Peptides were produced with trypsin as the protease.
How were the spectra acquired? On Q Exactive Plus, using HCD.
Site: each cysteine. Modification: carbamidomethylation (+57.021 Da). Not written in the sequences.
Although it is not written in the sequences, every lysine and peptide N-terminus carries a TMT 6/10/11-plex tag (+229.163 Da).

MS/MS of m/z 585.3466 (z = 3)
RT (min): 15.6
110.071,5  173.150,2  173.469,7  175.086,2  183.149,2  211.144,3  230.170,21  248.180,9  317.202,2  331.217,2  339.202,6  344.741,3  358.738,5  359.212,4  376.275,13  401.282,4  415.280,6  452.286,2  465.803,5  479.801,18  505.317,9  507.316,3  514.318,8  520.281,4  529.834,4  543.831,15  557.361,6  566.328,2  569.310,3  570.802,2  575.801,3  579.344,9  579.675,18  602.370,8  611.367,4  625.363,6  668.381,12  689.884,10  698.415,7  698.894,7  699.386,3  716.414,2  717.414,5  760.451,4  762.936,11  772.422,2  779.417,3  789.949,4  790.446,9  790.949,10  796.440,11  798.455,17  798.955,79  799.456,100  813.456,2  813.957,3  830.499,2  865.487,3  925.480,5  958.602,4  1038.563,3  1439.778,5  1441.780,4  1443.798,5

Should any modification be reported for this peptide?
No.

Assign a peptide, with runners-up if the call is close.
EKLEQYEK, probability 99%

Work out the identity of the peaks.
intact tag 230.170, a1 331.217, b2²⁺ 358.738, b1 359.212, y1 376.275, b3²⁺ 415.280, b4²⁺ 479.801, y2 505.317, b5²⁺ 543.831, parent-H2O³⁺ 579.344, parent-NH3³⁺ 579.675, b6²⁺ 625.363, y3 668.381, b7²⁺ 689.884, y7²⁺ 698.415, y4-NH3 779.417, y4 796.440, y5 925.480, b4 958.602, y6 1038.563

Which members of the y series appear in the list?
y1, y2, y3, y4, y5, y6 and y7.